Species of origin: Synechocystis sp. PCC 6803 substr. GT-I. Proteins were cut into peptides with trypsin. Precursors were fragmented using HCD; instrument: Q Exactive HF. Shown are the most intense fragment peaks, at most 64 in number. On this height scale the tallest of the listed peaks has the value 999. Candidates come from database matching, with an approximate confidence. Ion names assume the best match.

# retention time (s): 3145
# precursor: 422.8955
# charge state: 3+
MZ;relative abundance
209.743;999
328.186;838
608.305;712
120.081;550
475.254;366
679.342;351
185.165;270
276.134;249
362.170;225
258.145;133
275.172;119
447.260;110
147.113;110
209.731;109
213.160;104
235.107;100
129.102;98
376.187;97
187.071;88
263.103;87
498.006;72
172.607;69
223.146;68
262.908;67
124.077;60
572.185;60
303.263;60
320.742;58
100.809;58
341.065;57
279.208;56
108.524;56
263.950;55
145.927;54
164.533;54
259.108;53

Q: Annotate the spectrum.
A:
y1 +K: 147.113
y2 +Q: 275.172
y5 +GEF: 608.305
y6 +A: 679.342
b2 +IV: 213.160
b3 +D: 328.186
b4 +F: 475.254
y1-H2O: 129.102
y2-NH3: 258.145
a2: 185.165
a4: 447.260
GE internal: 187.071
DF-CO internal: 235.107
DF internal: 263.103
FQ internal: 276.134
VDF internal: 362.170
DFL internal: 376.187
immonium F: 120.081

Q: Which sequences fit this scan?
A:
* IVDFLAGEFQK	99%

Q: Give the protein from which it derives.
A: Chaperone protein DnaK2 (dnaK2, P22358), residues 231 to 241.

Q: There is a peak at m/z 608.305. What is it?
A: Ion y5 is the peak at m/z 608.305: the last 5 residues (GEFQK), charge 1+.

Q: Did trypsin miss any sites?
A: No site was missed.